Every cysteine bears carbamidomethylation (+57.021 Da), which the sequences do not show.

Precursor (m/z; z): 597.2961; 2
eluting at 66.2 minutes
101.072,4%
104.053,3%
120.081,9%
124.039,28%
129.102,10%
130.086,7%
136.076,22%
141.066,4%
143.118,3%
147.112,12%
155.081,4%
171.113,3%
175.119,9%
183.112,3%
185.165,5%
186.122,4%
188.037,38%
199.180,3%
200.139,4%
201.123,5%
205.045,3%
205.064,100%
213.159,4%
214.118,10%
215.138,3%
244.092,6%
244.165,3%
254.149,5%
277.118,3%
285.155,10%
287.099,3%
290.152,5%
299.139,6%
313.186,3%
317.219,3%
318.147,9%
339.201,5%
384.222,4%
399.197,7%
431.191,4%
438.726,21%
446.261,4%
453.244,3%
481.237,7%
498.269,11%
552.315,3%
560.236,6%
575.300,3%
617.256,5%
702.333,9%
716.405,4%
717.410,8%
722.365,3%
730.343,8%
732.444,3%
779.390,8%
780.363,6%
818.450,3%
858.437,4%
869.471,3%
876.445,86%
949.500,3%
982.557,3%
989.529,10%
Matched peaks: immonium M at 104.053 | immonium F at 120.081 | y1-H2O at 129.102 | y1-NH3 at 130.086 | b2-CH4SO at 141.066 | internal GI-CO at 143.118 | y1 at 147.112 | internal PG at 155.081 | internal GI at 171.113 | b2 at 205.064 | b3-CH4SO at 254.149 | internal FE at 277.118 | a3 at 290.152 | y3 at 317.219 | b3 at 318.147 | internal PGFE at 431.191 | y8^2 at 438.726 | y4 at 446.261 | internal PGFEE at 560.236 | y5 at 575.300 | internal PGFEEG at 617.256 | y6 at 722.365 | y7 at 779.390 | y8-H2O at 858.437 | y8 at 876.445 | y9 at 989.529
Peptide call: GM[Oxidation]IPGFEEGIK (firm, 99%)
Formula: C53H84N12O17S
Precursor error: -1.8 ppm
Bond coverage: 8 of 10
Species: Marchantia polymorpha
Measured neutral mass: 1192.578 Da

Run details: Derived from Marchantia polymorpha. The sample: run type: fraction series; material: thallus with rhizoids; pooled conditions: Tak-1, Tak-2, Mpfer-1, Mpmri-1; extract: strong cation exchange fractionation; fraction: SCX fraction 5. The protein sample was treated with trypsin for digestion. Instrument used: Q Exactive Plus. Fragmentation used: HCD.